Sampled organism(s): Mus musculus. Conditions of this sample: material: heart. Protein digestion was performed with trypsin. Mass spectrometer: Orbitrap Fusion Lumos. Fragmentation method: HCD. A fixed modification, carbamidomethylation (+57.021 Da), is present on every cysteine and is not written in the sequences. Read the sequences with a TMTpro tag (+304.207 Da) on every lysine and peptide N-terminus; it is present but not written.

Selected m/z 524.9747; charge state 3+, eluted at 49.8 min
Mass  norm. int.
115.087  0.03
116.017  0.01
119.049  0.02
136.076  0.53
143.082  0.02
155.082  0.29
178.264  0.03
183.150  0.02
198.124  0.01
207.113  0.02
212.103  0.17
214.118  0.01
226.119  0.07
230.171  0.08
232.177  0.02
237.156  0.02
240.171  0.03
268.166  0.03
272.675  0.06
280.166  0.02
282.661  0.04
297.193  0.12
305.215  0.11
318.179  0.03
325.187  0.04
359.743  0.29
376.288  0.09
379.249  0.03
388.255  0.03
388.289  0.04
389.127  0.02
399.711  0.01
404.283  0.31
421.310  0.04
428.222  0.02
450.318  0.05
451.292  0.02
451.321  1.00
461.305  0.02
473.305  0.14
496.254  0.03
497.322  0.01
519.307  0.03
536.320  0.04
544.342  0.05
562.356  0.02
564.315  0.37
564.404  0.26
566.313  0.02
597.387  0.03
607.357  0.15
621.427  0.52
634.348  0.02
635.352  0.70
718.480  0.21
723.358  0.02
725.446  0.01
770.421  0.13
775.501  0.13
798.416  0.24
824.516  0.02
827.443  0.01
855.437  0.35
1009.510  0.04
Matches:
#1 VCAYGPGLK (99%)
PTMs: only the fixed ones; Calculated mass: 1571.8991 Da; Error: +2.0 ppm; Backbone bonds with an ion: 8 of 8; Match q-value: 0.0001; Protein: Filamin-C (Flnc, Q8VHX6); Species: Mus musculus; Neutral mass: 1571.902 Da
Fragment annotation:
mz,ion
136.076,immonium Y
155.082,int GP
212.103,int GPG
268.166,int PGL
305.215,tag ion
325.187,int GPGL
359.743,y_4^2+
376.288,a_1
388.255,y_5^2+
404.283,b_1
451.321,y_1
536.320,a_2
564.315,b_2
564.404,y_2
607.357,a_3
621.427,y_3
635.352,b_3
718.480,y_4
770.421,a_4
775.501,y_5
798.416,b_4
827.443,a_5
855.437,b_5
1009.510,b_7